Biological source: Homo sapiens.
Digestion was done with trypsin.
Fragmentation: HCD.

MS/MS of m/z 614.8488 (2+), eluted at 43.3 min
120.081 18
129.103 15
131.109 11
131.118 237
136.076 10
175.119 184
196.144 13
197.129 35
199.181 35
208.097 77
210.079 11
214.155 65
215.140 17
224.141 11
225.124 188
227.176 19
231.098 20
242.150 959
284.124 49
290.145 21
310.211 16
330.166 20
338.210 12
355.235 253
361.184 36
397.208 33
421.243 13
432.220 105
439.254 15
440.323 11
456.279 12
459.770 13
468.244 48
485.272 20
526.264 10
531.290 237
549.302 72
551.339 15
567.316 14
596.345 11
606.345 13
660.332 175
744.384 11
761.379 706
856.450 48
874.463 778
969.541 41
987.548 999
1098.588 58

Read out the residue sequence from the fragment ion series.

With a charge of 2+, the precursor at m/z 614.8488 amounts to 1227.683 Da as a neutral molecule.

y ions, from the C-terminus, starting at water plus a proton (19.018):
y1 175.119: +156.101 = R
y2 290.145: +115.026 = D
y3 361.184: +71.039 = A
y4 432.220: +71.036 = A
y5 531.290: +99.070 = V
y6 660.332: +129.042 = E
y7 761.379: +101.047 = T
y8 874.463: +113.084 = L/I
y9 987.548: +113.085 = L/I
From the last y ion up to MH+: 241.14 = perhaps L/I + Q (order unknown)

b ladder (N-terminus first), start = proton (1.007):
b2 242.150: +241.143 = perhaps L/I + Q (order unknown)
b3 355.235: +113.085 = L/I

These steps get as far as [gap 241.143]LLTEVAADR, leaving the gaps open. L = Leu or Ile.

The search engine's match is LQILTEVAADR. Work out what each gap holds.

The gap of 241.143 is LQ, calculated 241.143.
The whole peptide comes to 1227.682 Da, against 1227.683 measured.

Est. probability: 0.99
Peak identities:
y9+	987.548
b2+	242.150
y8+	874.463
y7+	761.379
b3+	355.235
y5+	531.290
b2-NH3+	225.124
y1+	175.119
y6+	660.332
y4+	432.220
y10-H2O++	549.302
a2+	214.155
y10-NH3+	1098.588
y8-H2O+	856.450
y9-H2O+	969.541
y3+	361.184
int LT-H2O	197.129
int IL-CO	199.181
y2+	290.145
int TEV	330.166
int TE	231.098
y9-H2O++	485.272
int IL	227.176
int LT	215.140
b3-NH3+	338.210
int QILT	456.279
b2-H2O+	224.141